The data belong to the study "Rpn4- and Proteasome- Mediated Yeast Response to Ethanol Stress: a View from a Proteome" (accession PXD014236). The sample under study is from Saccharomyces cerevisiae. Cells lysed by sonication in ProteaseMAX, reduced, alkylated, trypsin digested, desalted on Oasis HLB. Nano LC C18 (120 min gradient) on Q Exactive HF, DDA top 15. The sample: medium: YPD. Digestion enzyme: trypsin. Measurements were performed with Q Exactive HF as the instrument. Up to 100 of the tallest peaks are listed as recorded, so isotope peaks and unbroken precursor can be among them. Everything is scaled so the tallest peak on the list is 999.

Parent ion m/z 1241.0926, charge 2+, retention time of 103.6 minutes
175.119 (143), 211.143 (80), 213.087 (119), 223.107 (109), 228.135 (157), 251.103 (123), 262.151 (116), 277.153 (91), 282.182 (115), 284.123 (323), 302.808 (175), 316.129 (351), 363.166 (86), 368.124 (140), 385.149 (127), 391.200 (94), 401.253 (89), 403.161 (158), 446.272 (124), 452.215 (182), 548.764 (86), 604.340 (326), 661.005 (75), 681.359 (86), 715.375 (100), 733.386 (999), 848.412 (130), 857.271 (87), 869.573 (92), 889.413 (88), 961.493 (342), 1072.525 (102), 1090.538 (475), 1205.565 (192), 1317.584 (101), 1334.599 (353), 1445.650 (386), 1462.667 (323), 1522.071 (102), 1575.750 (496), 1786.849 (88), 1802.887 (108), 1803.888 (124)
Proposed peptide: WESYLNLLQEDELDEGTALSR
Reliability: almost certain
Other contenders: -
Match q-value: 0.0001
Measured neutral mass: 2480.171 Da
Residues whose order the peaks leave open: W1-E2, Y4-L5, N6-L7, G16-T17, A18-L19
Peaks accounted for:
- y1, 175.119
- SY-CO internal, 223.107
- LN internal, 228.135
- SY internal, 251.103
- y2, 262.151
- YL internal, 277.153
- b2, 316.129
- b3-H2O, 385.149
- YLN internal, 391.200
- b3, 403.161
- y4, 446.272
- y6, 604.340
- y7-H2O, 715.375
- y7, 733.386
- y8, 848.412
- b7-NH3, 889.413
- y9, 961.493
- y10-H2O, 1072.525
- y10, 1090.538
- y11, 1205.565
- y12-NH3, 1317.584
- y12, 1334.599
- y13-NH3, 1445.650
- y13, 1462.667
- y14, 1575.750
- y16, 1802.887
- y16 M+1, 1803.888